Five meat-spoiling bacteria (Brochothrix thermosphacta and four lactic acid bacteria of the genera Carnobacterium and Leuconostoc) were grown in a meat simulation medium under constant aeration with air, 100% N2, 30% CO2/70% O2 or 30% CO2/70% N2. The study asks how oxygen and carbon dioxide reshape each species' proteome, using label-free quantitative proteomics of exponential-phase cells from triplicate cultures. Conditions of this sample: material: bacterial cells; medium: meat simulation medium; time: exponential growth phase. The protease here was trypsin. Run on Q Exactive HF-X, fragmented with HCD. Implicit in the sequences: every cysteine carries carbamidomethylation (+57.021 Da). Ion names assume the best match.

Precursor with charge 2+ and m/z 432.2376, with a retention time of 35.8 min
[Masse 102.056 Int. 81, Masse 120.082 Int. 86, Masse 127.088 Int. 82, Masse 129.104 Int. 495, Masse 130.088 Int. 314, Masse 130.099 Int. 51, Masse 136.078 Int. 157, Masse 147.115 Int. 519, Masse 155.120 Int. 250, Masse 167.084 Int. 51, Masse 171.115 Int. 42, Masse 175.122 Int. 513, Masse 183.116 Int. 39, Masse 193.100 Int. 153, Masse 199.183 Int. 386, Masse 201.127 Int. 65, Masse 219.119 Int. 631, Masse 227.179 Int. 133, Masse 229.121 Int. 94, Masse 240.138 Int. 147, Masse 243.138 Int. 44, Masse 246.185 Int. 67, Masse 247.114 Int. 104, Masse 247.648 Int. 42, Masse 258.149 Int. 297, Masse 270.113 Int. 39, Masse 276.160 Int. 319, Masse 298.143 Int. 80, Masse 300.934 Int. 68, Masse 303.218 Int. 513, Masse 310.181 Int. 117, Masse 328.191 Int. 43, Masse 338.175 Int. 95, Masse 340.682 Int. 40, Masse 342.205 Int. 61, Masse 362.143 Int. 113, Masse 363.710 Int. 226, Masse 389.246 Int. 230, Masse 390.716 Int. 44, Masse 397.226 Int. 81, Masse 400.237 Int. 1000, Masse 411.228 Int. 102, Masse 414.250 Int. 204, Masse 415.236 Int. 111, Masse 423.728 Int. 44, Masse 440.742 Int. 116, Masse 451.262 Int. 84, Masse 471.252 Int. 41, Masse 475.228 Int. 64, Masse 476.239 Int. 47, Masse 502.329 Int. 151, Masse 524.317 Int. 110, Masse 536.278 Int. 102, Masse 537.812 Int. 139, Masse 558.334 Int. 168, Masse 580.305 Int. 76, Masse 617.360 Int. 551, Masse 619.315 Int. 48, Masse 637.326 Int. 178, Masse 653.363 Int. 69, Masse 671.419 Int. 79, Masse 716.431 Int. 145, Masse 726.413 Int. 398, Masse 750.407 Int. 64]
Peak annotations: 147.115 y1 | 276.160 y2 | 389.246 y3 | 502.329 y4 | 617.360 y5 | 716.431 y6 | 247.114 b2 | 362.143 b3 | 475.228 b4 | 129.104 y1-H2O | 130.088 y1-NH3 | 258.149 y2-H2O | 183.116 b2-CH4SO | 298.143 b3-CH4SO | 411.228 b4-CH4SO | 524.317 b5-CH4SO | 653.363 b6-CH4SO | 219.119 a2 | 400.237 parent-CH4SO²⁺ | 423.728 parent-NH3²⁺ | 328.191 internal VDI | 342.205 internal DII | 471.252 internal DIIE | 102.056 imm E
First choice: M[Oxidation]VDIIEK
P(correct): 0.99
Other possibilities: none found
Theoretical neutral mass: 862.4470 Da; Precursor error: +15.8 ppm; Intensity explained: 51%; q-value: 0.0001; Precursor neutral mass: 862.461 Da; Residues whose order the peaks leave open: none